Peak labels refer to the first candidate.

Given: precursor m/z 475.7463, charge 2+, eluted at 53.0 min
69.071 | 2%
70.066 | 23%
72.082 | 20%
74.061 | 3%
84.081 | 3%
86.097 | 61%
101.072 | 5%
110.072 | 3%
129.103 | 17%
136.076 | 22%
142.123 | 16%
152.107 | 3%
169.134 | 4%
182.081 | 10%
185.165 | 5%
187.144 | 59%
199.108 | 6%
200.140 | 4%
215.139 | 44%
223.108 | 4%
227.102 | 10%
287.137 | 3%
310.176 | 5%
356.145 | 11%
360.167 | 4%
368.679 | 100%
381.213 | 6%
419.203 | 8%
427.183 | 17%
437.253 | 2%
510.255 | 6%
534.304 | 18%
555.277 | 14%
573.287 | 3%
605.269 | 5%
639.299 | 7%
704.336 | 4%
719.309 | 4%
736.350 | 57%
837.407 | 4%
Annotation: 182.081 y1 +Y, 310.176 y2 +K, 381.213 y3 +A, 510.255 y4 +E, 639.299 y5 +E, 736.350 y6 +P, 368.679 y6++, 837.407 y7 +T, 419.203 y7++, 215.139 b2 +IT, 360.167 y6-NH3++, 187.144 a2, 199.108 internal TP, 200.140 internal AK, 227.102 internal PE, 356.145 internal PEE, 427.183 internal PEEA, 555.277 internal PEEAK, 70.066 P immonium, 74.061 T immonium, 84.081 K-NH3 immonium, 86.097 L/I immonium, 136.076 Y immonium
Sequence: ITPEEAKY (99%)
Modified residues: none
Formula: C43H67N9O15
Cleavages seen: 7 of 7
Order not shown by the fragments: none

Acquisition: Sample species: Homo sapiens. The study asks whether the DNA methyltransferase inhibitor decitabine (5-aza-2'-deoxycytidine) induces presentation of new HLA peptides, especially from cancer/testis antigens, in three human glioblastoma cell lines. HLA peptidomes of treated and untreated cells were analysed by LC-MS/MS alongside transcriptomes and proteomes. Fragmentation used: HCD.